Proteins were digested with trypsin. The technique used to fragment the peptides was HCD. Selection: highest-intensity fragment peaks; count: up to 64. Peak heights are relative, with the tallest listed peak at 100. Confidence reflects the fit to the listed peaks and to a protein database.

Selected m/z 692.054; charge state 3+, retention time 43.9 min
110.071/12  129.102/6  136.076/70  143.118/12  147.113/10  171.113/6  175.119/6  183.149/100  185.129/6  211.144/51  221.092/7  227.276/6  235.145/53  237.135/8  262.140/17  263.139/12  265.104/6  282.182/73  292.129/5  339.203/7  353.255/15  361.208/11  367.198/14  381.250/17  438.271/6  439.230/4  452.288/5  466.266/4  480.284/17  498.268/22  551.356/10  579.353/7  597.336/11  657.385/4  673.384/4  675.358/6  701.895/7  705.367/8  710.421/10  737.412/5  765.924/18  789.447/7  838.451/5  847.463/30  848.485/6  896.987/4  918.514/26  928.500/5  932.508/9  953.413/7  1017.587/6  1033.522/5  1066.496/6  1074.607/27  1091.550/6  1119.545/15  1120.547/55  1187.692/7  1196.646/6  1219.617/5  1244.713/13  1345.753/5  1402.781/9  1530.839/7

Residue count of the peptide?
It has 21 residues.

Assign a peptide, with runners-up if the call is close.
PIAVYGAGTGLGVAHLVHVDK
Confidence: 0.99
Close rivals: n/a

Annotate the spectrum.
110.071 Imm-H, 129.102 y1-H2O, 136.076 Imm-Y, 143.118 internal-AV-CO, 147.113 y1, 171.113 internal-AV, 183.149 a2, 185.129 internal-IA, 211.144 b2, 221.092 internal-YG, 235.145 internal-VY-CO, 237.135 internal-VH, 262.140 y2, 263.139 internal-VY, 282.182 b3, 292.129 internal-YGA, 353.255 a4, 361.208 y3, 381.250 b4, 498.268 y4, 597.336 y5, 673.384 y13^2+, 701.895 y14^2+, 710.421 y6, 737.412 y15^2+, 765.924 y16^2+, 838.451 y17-H2O^2+, 896.987 y18^2+, 918.514 y8, 932.508 y19^2+, 1017.587 y9, 1074.607 y10, 1187.692 y11, 1244.713 y12, 1345.753 y13, 1402.781 y14, 1530.839 y16

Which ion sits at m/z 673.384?
m/z 673.384 is identified as y13^2+, representing the last 13 residues (TGLGVAHLVHVDK), charge 2+.

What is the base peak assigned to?
The ion a2 gives the peak at m/z 183.149; it corresponds to the first 2 residues (PI), charge 1+, minus CO.

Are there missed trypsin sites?
Zero.

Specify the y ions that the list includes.
y1, y2, y3, y4, y5, y6, y8, y9, y10, y11, y12, y13, y14, y15, y16, y18 and y19.